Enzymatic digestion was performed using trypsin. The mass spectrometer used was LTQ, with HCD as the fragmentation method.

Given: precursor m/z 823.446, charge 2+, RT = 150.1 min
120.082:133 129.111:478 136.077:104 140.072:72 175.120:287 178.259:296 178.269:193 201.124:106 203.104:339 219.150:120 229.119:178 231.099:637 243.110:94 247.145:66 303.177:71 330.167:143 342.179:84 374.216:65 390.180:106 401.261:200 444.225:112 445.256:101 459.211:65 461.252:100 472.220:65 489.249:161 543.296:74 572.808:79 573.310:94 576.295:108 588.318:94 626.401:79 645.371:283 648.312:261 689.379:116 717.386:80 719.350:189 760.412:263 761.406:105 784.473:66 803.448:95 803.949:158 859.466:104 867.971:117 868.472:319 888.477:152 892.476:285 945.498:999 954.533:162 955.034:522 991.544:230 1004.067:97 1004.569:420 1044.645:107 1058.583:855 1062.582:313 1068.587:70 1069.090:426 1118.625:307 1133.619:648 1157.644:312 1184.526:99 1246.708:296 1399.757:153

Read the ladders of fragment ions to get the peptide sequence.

The precursor appears at m/z 823.446 with charge 2+; its neutral mass is 1644.877 Da.

Stepping through the y ions from the C-terminus, beginning from water plus a proton (19.018):
y1 175.120: +156.102 = R
y2 303.177: +128.057 = Q
y3 374.216: +71.039 = A
y4 445.256: +71.040 = A
y5 576.295: +131.039 = M
y6 689.379: +113.084 = L/I
y7 760.412: +71.033 = A
y8 888.477: +128.065 = Q
y9 945.498: +57.021 = G
y10 1058.583: +113.085 = L/I
y11 1157.644: +99.061 = V
y(n) 1399.757: +242.113 = tentatively E + L/I, or N + Q, order unknown
From the last y ion to the intact peptide (MH+): 246.13 = tentatively F + V, order unknown

The b series goes from the N-terminus, and its starting value is a proton (1.007):
b2 247.145: +246.138 = tentatively F + V, order unknown
b(n) 489.249: +242.104 = tentatively N + Q, order unknown
b(n) 588.318: +99.069 = V

Partial sequence: [246.138][242.104]VLGQALMAAQR. L = Leu or Ile.

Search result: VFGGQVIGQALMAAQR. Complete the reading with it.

246.138: VF, 246.137 by calculation
242.104: GGQ, 242.102 by calculation
The peptide's calculated mass is 1644.877 Da.

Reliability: 0.99
Fragment annotation: 175.120 is y1+, 303.177 is y2+, 374.216 is y3+, 445.256 is y4+, 576.295 is y5+, 689.379 is y6+, 760.412 is y7+, 888.477 is y8+, 945.498 is y9+, 1058.583 is y10+, 1157.644 is y11+, 1399.757 is y14+, 247.145 is b2+, 489.249 is b5+, 588.318 is b6+, 472.220 is b5-NH3+, 868.472 is b9-H2O+, 219.150 is a2+, 461.252 is a5+, 243.110 is internal-GGQ, 342.179 is internal-GGQV, 390.180 is internal-FGGQ, 120.082 is Imm-F